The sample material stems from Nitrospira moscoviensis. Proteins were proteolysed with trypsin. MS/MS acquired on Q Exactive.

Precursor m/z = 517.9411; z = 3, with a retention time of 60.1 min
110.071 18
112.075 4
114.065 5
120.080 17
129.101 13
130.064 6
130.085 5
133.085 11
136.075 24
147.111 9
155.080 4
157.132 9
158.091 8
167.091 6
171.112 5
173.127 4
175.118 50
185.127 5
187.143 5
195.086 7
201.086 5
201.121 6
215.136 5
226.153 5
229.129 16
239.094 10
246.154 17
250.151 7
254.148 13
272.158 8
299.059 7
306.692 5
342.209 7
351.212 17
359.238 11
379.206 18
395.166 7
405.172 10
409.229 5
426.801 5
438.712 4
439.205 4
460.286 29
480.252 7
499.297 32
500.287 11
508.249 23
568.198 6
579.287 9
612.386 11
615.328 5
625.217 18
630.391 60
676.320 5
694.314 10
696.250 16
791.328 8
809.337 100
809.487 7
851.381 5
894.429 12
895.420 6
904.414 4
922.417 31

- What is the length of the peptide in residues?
  15 residues.

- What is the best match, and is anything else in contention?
  LAGHEADDIIGTLAR
Conf.: confident, 99%

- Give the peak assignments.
  809.34: b8, 630.39: y6, 175.12: y1, 499.30: y5-H2O, 922.42: b9, 460.29: y4, 508.25: b5, 379.21: b4, 110.07: H immonium, 351.21: a4, 246.15: y2, 229.13: y2-NH3, 254.15: IGT-H2O internal, 894.43: a9, 612.39: y6-H2O, 359.24: y3, 694.31: b7, 405.17: b8++, 579.29: b6, 157.13: a2, 791.33: b8-H2O, 158.09: y1-NH3, 272.16: IGT internal, 480.25: a5, 395.17: AGHE internal, 195.09: GH internal, 250.15: y5-H2O++, 342.21: y3-NH3, 167.09: GH-CO internal, 306.69: y6-H2O++, 185.13: b2, 215.14: TL internal, 171.11: IG internal, 201.09: EA internal, 187.14: TL-CO internal, 904.41: b9-H2O

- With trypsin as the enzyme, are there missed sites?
  No missed cleavages.

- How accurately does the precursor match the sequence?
  Taking 517.9424 as the calculated m/z, the error equals -2.4 ppm.